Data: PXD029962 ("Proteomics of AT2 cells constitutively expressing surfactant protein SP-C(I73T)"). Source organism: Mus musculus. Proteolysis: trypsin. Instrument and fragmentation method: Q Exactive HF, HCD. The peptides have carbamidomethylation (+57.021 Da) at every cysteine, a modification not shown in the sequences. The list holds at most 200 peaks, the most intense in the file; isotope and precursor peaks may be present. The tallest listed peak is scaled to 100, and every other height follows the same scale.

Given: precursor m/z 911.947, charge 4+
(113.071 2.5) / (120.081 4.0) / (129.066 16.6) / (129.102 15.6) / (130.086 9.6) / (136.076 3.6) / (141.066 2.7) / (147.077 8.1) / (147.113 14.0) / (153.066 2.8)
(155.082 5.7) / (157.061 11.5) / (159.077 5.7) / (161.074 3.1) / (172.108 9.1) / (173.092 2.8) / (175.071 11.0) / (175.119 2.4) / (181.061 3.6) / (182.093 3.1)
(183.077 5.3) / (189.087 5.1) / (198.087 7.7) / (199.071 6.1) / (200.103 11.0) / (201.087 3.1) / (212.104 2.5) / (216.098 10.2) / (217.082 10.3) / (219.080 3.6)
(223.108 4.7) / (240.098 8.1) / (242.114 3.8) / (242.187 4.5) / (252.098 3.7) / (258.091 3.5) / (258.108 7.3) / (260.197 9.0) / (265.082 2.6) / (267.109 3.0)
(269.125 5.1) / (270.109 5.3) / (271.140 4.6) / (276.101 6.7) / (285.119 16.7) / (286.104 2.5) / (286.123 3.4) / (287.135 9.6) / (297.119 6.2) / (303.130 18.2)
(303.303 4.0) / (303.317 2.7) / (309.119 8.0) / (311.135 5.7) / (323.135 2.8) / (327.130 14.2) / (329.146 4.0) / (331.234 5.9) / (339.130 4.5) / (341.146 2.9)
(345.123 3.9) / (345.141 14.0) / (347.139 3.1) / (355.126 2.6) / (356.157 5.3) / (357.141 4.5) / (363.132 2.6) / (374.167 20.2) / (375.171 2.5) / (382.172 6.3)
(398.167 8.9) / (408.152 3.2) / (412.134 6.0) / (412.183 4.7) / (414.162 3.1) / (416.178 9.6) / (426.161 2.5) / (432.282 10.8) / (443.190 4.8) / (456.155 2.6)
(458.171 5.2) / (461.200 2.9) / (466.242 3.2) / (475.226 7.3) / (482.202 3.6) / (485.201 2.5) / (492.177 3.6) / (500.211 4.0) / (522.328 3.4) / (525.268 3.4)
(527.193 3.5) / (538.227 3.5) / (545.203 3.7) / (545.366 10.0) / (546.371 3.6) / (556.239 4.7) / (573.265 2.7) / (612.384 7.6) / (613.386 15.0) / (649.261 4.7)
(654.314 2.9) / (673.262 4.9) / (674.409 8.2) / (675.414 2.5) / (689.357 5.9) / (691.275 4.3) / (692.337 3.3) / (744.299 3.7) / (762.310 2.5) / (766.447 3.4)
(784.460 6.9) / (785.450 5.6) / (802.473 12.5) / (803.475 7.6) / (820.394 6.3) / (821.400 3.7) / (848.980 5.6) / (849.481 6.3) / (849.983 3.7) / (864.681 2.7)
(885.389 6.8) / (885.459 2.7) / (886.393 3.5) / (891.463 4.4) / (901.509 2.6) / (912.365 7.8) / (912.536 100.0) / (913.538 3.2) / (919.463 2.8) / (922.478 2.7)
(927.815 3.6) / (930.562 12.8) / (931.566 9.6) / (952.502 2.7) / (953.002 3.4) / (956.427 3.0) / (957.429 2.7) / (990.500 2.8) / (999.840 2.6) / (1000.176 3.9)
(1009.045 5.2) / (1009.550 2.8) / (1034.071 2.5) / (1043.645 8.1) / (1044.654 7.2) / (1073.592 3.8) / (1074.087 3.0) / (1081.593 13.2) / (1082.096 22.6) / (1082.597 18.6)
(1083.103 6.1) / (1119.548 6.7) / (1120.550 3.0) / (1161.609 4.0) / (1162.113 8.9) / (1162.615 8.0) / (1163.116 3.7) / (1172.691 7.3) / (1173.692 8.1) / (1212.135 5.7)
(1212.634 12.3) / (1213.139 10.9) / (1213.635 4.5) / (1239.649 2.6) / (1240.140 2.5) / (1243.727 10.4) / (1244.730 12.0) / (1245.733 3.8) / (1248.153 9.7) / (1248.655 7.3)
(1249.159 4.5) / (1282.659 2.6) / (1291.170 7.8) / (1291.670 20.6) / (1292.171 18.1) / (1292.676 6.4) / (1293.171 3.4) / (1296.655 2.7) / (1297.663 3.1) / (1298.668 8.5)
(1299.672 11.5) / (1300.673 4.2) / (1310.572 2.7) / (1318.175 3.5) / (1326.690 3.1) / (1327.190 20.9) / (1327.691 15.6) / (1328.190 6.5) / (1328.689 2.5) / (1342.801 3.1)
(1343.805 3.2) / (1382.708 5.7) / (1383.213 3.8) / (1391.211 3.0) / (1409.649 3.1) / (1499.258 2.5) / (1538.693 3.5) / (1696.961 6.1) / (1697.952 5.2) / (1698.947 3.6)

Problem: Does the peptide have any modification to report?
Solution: No reportable modification.

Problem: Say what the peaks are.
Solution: 129.10 is y1-18; 130.09 is y1-17; 147.08 is a2; 147.11 is y1; 157.06 is b2-18; 175.07 is b2; 198.09 is int. ASG-18; 216.10 is int. ASG; 242.19 is y2-18; 258.09 is int. SGM-18; 260.20 is y2; 269.13 is int. SQA-18; 276.10 is int. SGM; 285.12 is b3-18; 286.10 is b3-17; 286.12 is b3-18+i; 287.14 is int. SQA; 303.13 is b3; 311.14 is int. EQA-18; 327.13 is int. SEQ-18; 329.15 is int. EQA; 331.23 is y3; 345.14 is int. SEQ; 347.14 is int. ASGM; 356.16 is b4-18; 357.14 is b4-17; 363.13 is int. SGMS; 374.17 is b4; 375.17 is b4+i; 416.18 is int. SEQA; 432.28 is y4; 443.19 is b5-18; 461.20 is b5; 466.24 is int. PPRD; 500.21 is b6-18; 522.33 is y9(2+); 525.27 is int. PEQVA; 545.37 is y5; 546.37 is y5+i; 649.26 is b7; 654.31 is int. PEQVAE; 674.41 is y6; 675.41 is y6+i; 692.34 is int. PPRDPE; 784.46 is y7-18; 802.47 is y7; 803.48 is y7+i; 848.98 is y15(2+); 849.48 is y15(2+)+i; 849.98 is y15(2+)+2i; 930.56 is y8; 931.57 is y8+i; 1043.65 is y9; 1044.65 is y9+i; 1081.59 is y19(2+); 1082.10 is y19(2+)+i; 1082.60 is y19(2+)+2i; 1083.10 is y19(2+)+3i; 1161.61 is y20(2+); 1162.11 is y20(2+)+i; 1162.62 is y20(2+)+2i; 1163.12 is y20(2+)+3i; 1172.69 is y10; 1173.69 is y10+i; 1212.14 is y21(2+); 1212.63 is y21(2+)+i; 1213.14 is y21(2+)+2i; 1213.64 is y21(2+)+3i; 1243.73 is y11; 1244.73 is y11+i; 1245.73 is y11+2i; 1282.66 is y23-17(2+); 1291.17 is y23(2+); 1291.67 is y23(2+)+i; 1292.17 is y23(2+)+2i; 1292.68 is y23(2+)+3i; 1318.18 is y24-17(2+); 1326.69 is y24(2+); 1342.80 is y12; 1343.81 is y12+i; 1696.96 is y15; 1697.95 is y15+i; 1698.95 is y15+2i

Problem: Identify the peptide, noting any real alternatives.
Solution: SSQASGMSEQASATCPPRDPEQVAELKQELTALK, confident

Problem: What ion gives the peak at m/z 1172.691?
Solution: m/z 1172.691: y10, the last 10 residues (ELKQELTALK), charge 1+.

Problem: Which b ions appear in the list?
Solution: b2, b3, b4, b5 and b7.

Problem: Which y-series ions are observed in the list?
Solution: y1, y2, y3, y4, y5, y6, y7, y8, y9, y10, y11, y12, y15, y19, y20, y21, y23 and y24.